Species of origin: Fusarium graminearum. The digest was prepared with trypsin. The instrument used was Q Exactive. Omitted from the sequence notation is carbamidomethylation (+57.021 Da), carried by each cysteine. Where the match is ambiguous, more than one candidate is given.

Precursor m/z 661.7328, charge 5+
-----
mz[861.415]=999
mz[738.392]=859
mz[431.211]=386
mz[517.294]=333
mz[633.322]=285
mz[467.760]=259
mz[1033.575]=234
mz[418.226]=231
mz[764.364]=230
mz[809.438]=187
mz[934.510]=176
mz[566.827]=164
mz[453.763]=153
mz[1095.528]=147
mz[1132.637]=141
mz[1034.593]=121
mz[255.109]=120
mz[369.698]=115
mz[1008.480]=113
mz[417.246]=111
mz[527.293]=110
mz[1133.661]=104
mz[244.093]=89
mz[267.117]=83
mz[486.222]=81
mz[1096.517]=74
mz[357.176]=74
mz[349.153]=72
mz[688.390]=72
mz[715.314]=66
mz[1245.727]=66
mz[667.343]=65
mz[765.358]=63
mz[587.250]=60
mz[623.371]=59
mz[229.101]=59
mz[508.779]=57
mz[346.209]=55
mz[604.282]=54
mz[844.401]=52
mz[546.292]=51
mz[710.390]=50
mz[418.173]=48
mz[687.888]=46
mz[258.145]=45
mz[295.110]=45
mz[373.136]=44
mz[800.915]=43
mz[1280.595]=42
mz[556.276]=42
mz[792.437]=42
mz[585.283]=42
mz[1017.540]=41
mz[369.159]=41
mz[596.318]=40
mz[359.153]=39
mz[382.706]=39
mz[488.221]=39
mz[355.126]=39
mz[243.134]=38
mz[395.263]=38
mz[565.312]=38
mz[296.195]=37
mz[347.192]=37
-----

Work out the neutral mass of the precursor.
Neutral mass: 3303.628 Da; formula: (m/z − 1.00728) × 5.

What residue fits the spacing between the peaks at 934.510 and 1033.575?
Spacing 99.065 -> valine (V), residue mass 99.068.

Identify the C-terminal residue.
Lysine (K).

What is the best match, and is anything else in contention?
AAIRDPNPVVVLENELMYGQSFPMSEAAQK
Match confidence: very high

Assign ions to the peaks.
internal PM = 229.101; internal LE = 243.134; internal EN = 244.093; y2-NH3 = 258.145; internal MY-CO = 267.117; internal MY = 295.110; internal PVV = 296.195; y3 = 346.209; internal YGQ = 349.153; internal ENE-H2O = 355.126; internal LEN = 357.176; b7++ = 369.698; internal ENE = 373.136; internal PVVV = 395.263; y4 = 417.246; b8++ = 418.226; y8++ = 431.211; b9++ = 467.760; internal LENE = 486.222; internal NELM = 488.221; b10-NH3++ = 508.779; b10++ = 517.294; b5 = 527.293; y5 = 546.292; b11++ = 566.827; internal PMSEAA = 587.250; b12++ = 623.371; y6 = 633.322; b13++ = 687.888; b13++ M+1 = 688.390; b7 = 738.392; y7 = 764.364; b15-NH3++ = 800.915; b15++ = 809.438; y15++ = 844.401; y8 = 861.415; b9 = 934.510; y9 = 1008.480; b10 = 1033.575; y10 = 1095.528; b11 = 1132.637; b12 = 1245.727; y12 = 1280.595

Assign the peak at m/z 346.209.
The m/z 346.209 peak is y3, meaning the last 3 residues (AQK), charge 1+.